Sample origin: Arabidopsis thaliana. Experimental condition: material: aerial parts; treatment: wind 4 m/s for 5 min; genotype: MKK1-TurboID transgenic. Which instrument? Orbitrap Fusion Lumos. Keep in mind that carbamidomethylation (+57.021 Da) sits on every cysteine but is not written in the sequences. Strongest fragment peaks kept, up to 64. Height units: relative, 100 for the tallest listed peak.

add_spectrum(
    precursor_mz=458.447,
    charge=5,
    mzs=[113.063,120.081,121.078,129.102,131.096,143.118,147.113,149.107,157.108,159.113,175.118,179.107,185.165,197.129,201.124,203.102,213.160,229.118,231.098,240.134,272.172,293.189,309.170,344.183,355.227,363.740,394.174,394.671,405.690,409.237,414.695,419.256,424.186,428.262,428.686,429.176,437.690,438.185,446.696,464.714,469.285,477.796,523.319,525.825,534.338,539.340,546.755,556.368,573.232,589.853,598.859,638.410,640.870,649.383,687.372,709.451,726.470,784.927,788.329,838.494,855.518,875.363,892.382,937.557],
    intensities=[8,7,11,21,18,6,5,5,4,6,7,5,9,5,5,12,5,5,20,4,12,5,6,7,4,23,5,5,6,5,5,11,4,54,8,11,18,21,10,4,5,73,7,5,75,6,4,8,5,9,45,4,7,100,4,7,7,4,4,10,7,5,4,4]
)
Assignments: 120.081: b2-H2O^2+, 157.108: y1-H2O, 175.118: y1, 185.165: LV-CO internal, 201.124: VT internal, 203.102: TE-CO internal, 213.160: LV internal, 229.118: VE internal, 231.098: TE internal, 240.134: b2-NH3, 272.172: y2, 344.183: TEL internal, 355.227: y6-NH3^2+, 363.740: y6^2+, 394.174: b7-H2O^2+, 419.256: y7-H2O^2+, 437.690: b8-H2O^2+, 438.185: b8-NH3^2+, 446.696: b8^2+, 469.285: y8-NH3^2+, 477.796: y8^2+, 525.825: y9-NH3^2+, 534.338: y9^2+, 539.340: y4-NH3, 546.755: b10^2+, 556.368: y4, 573.232: b5-NH3, 589.853: y10-H2O^2+, 598.859: y10^2+, 638.410: y5-NH3, 640.870: y11-NH3^2+, 649.383: y11^2+, 709.451: y6-NH3, 726.470: y6, 788.329: b7-NH3, 838.494: y7-NH3, 855.518: y7, 875.363: b8-NH3, 892.382: b8, 937.557: y8-NH3
Best candidate: QKDM(+15.99)ATNSVTELVEAVKRPR, 0.99
Modifications: oxidation on M4; Formula: C95H166N30O33S; Calculated mass: 2287.1954 Da; Matched intensity: 73%; Bonds covered: 10 of 19; Protein match: Phototropin-1 (PHOT1, O48963); Observed mass: 2287.199 Da